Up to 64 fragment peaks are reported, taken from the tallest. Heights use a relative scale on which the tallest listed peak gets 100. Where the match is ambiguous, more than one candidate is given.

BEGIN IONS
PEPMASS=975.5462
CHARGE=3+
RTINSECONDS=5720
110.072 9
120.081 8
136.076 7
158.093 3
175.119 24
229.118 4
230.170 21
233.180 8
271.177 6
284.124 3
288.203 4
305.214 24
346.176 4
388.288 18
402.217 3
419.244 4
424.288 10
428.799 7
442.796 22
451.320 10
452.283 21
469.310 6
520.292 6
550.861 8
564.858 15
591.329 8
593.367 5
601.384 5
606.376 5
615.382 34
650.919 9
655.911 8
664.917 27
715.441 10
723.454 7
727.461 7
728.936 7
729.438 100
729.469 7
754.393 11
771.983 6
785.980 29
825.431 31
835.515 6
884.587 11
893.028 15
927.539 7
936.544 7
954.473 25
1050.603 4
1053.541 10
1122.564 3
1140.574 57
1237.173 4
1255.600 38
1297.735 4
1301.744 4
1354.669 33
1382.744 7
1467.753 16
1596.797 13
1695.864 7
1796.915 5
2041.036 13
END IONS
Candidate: (tmtpro)-FK(tmtpro)PFTVEIVDSVEAYATMLR, probability 99%
Bond coverage: 18 of 19 | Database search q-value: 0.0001 | Protein match: Phosphoglucomutase-1 (Pgm1, Q9D0F9) | Precursor neutral mass: 2923.617 Da
Ion assignments:
b_7(2+): 729.438
y_10: 1140.574
y_11: 1255.600
b_5(2+): 615.382
y_12: 1354.669
y_7: 825.431
b_8(2+): 785.980
b_6(2+): 664.917
y_8: 954.473
intact tag: 305.214
y_1: 175.119
b_2(2+): 442.796
b_1: 452.283
y_13: 1467.753
b_10(2+): 893.028
b_4(2+): 564.858
y_18: 2041.036
y_14: 1596.797
y_6: 754.393
b_2: 884.587
y_9: 1053.541
a_1: 424.288
y_5: 591.329
b_6-18(2+): 655.911
F immonium: 120.081
Y immonium: 136.076
b_11-18(2+): 927.539
y_15: 1695.864
b_11(2+): 936.544
b_9(2+): 835.515
y_4: 520.292
y_2-17: 271.177
b_5-18(2+): 606.376
y_16: 1796.915
y_19(2+): 1237.173
y_2: 288.203
b_13(2+): 1050.603
y_3: 419.244
int. PFT: 346.176
int. VE: 229.118
y_10-18: 1122.564
y_3-17: 402.217
y_1-17: 158.093

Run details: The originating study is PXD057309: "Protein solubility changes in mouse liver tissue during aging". In terms of species, the sample is from Mus musculus. The study examines how protein solubility changes in mouse liver with age, profiling soluble and insoluble (insolubilome) protein fractions. Liver tissue fractions from mice of different ages were TMT 18-plex labelled, pooled and fractionated, so each run holds all conditions. Sample details: run type: fraction series; material: liver; fraction: 15. The protein sample was treated with trypsin for digestion. MS/MS on Orbitrap Exploris 480, fragmentation by HCD.